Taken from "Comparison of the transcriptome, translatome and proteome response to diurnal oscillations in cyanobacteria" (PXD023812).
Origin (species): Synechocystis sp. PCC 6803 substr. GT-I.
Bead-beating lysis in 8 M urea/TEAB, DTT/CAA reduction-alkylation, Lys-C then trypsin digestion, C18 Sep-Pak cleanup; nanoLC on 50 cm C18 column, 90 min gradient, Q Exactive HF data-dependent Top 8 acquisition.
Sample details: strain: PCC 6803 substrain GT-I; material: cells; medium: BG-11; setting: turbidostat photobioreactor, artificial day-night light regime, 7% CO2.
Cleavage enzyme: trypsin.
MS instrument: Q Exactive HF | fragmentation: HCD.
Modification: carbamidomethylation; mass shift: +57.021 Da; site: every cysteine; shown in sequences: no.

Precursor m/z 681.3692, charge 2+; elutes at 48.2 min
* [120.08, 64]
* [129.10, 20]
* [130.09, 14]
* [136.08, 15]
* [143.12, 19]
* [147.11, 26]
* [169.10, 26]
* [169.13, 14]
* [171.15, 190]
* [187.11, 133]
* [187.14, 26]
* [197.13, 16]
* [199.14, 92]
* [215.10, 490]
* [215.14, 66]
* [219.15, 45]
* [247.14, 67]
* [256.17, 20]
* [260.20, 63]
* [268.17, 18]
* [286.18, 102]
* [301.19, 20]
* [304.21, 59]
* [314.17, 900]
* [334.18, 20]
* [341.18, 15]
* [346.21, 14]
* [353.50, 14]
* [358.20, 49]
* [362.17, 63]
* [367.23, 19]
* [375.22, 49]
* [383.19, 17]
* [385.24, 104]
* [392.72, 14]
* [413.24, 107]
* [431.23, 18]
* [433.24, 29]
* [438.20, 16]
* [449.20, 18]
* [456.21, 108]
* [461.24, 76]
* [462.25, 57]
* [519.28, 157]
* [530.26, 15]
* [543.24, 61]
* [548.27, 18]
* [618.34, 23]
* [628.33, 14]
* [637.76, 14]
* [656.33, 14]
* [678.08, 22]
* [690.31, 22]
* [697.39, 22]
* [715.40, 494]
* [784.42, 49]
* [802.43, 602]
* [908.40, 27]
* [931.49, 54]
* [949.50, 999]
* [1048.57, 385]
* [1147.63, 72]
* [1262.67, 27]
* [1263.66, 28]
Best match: VDVVFSPVGSDLK, high, 99%
PTMs: none; Chemical formula: C62H100N14O20; Calculated mass: 1360.7238 Da; Share of listed intensity explained: 90%; Bond coverage: 12 of 12; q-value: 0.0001; Organism: Synechocystis sp.; Measured neutral mass: 1360.724 Da; Residues whose order the peaks leave open: none
Fragment annotation: 949.50 y9, 314.17 b3, 802.43 y8, 715.40 y7, 215.10 b2, 1048.57 y10, 171.15 int VV-CO, 519.28 y5, 187.11 a2, 456.21 int PVGSD, 413.24 b4, 385.24 a4, 286.18 a3, 199.14 int VV, 461.24 int DVVF, 1147.63 y11, 247.14 int VF, 120.08 immonium F, 260.20 y2, 462.25 y4, 931.49 y9-H2O, 375.22 y3, 358.20 y7 2+, 784.42 y8-H2O, 219.15 int VF-CO, 433.24 int VVFS, 1262.67 y12, 147.11 y1, 618.34 y6, 697.39 y7-H2O, 129.10 y1-H2O, 334.18 int VFS, 431.23 int VFSP, 197.13 int PV, 341.18 int SPVG, 130.09 y1-NH3, 346.21 int VVF, 169.13 int PV-CO